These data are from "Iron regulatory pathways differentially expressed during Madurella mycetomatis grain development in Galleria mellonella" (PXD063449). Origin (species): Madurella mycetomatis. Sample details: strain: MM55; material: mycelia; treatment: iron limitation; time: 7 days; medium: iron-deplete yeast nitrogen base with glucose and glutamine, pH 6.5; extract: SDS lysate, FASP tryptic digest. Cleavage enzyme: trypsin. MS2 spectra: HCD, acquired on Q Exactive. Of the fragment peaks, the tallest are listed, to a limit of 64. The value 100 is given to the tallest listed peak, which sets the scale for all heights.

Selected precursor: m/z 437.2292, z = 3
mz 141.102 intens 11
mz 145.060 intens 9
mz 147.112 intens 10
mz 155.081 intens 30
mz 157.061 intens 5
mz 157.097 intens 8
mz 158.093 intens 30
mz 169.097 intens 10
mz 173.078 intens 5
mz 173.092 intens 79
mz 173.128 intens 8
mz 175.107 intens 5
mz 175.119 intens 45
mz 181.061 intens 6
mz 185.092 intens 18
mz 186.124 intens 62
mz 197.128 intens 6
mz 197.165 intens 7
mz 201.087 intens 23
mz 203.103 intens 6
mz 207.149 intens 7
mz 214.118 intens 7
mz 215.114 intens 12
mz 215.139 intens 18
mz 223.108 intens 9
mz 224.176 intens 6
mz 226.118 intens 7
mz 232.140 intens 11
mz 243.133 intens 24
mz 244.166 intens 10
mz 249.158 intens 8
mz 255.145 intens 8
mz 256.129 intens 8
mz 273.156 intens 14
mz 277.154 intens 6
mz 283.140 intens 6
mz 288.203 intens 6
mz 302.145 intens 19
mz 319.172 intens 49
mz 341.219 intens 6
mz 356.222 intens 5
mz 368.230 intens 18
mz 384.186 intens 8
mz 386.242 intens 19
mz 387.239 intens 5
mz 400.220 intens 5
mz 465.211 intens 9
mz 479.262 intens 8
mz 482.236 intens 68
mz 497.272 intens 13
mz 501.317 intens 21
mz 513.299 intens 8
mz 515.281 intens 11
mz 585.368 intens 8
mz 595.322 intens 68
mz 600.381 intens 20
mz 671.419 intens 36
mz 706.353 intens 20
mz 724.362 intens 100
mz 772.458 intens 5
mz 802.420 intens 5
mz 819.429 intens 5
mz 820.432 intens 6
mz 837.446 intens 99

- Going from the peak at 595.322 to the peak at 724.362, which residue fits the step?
  With a residue mass of 129.043, glutamate (E) matches the gap of 129.040.

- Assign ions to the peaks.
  [(175.12, "y1 +R"), (232.14, "y2 +G"), (319.17, "y3 +S"), (482.24, "y4 +Y"), (595.32, "y5 +L"), (724.36, "y6 +E"), (837.45, "y7 +L"), (201.09, "b2 +AE"), (158.09, "y1-NH3"), (215.11, "y2-NH3"), (302.15, "y3-NH3"), (465.21, "y4-NH3"), (706.35, "y6-H2O"), (819.43, "y7-H2O"), (173.09, "a2"), (145.06, "int. SG"), (186.12, "int. GK"), (215.14, "int. LE-CO"), (243.13, "int. LE"), (249.16, "int. LY-CO"), (255.15, "int. SGK-H2O"), (273.16, "int. SGK"), (277.15, "int. LY"), (386.24, "int. SGKL"), (820.43, "y7-H2O M+1")]

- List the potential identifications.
  AESGKLELYSGR
Posterior probability: 0.99
Lower-ranked matches: none

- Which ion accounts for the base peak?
  The ion y6 gives the peak at m/z 724.362; it corresponds to the last 6 residues (ELYSGR), charge 1+.